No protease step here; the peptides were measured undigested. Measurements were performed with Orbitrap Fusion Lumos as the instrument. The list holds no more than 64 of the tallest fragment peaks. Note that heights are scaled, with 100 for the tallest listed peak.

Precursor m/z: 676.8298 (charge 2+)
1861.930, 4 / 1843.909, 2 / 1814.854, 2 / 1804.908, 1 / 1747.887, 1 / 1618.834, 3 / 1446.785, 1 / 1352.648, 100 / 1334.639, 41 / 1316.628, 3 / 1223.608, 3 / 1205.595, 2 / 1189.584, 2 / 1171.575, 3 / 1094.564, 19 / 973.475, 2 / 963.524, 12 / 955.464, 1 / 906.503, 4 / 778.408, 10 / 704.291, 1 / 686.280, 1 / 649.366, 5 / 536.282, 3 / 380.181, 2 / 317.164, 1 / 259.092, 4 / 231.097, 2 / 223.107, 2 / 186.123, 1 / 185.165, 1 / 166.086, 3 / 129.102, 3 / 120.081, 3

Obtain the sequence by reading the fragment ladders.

Precursor m/z 676.8298, charge 2+, neutral mass 1351.645 Da.

Reading from the C-terminal end, the y series starts at water plus a proton (19.018):
y ion 380.181: +361.163 = an unresolved gap
y ion 536.282: +156.101 = R
y ion 649.366: +113.084 = L/I
y ion 778.408: +129.042 = E
y ion 906.503: +128.095 = K
y ion 963.524: +57.021 = G
y ion 1094.564: +131.040 = M
y ion 1223.608: +129.044 = E
From the last y ion to the intact peptide (MH+): 129.04 = E

The b ions, taken from the N-terminus, build up from a proton (1.007):
b2 259.092: +258.085 = a gap consistent with E + E
b ion 704.291: +445.199 = an unresolved gap
b ion 973.475: +269.184 = tentatively L/I + R, order unknown
b ion 1171.575: +198.100 = tentatively P + T, order unknown
Going from the last b ion to the whole peptide (MH+ minus water): 163.07 = Y

Reading, N- to C-terminus: EEMGKELR<gap 198.100>Y (unresolved stretches are given as masses). Each L may be isoleucine.

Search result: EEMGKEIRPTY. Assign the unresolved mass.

198.100 = PT (calculated 198.100)
Whole peptide: calculated 1351.644 Da, measured 1351.645.

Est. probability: 0.99
Peak labels:
231.097,a2
259.092,b2
317.164,internal MGK
380.181,y3
536.282,y4
649.366,y5
686.280,b6-H2O
704.291,b6
778.408,y6
906.503,y7
955.464,b8-H2O
963.524,y8
973.475,b8
1094.564,y9
1171.575,b10
1205.595,y10-H2O
1223.608,y10
1352.648,prec